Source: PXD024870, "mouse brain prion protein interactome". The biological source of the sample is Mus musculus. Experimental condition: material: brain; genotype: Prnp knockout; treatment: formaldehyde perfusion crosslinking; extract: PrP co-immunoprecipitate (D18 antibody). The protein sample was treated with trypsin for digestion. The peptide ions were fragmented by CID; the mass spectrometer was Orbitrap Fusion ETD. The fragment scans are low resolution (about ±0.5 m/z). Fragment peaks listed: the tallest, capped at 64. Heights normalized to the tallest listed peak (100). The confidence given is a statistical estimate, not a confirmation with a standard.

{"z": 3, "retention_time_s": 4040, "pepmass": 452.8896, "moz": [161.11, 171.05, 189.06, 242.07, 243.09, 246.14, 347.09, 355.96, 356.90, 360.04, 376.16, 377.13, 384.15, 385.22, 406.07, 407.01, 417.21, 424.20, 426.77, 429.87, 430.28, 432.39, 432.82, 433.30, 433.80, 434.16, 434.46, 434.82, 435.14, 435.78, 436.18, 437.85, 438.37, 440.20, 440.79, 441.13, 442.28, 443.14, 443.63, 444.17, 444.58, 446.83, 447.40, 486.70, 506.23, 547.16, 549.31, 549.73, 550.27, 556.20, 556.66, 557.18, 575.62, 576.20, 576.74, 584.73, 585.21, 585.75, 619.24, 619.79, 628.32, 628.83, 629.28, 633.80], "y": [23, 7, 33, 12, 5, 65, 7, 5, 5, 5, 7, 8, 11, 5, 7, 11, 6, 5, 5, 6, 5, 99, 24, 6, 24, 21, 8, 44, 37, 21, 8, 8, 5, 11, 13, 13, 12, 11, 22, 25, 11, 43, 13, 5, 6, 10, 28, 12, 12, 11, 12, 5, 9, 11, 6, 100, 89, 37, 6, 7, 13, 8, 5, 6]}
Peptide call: TSGVFLM(ox)QTSGGR [40%]
Fragment matches: 161.11 is a2, 171.05 is b2-H2O, 189.06 is b2, 246.14 is b3, 376.16 is y4, 440.79 is b8++, 446.83 is p-H2O+++, 556.66 is y10++, 584.73 is y11++, 628.32 is y12++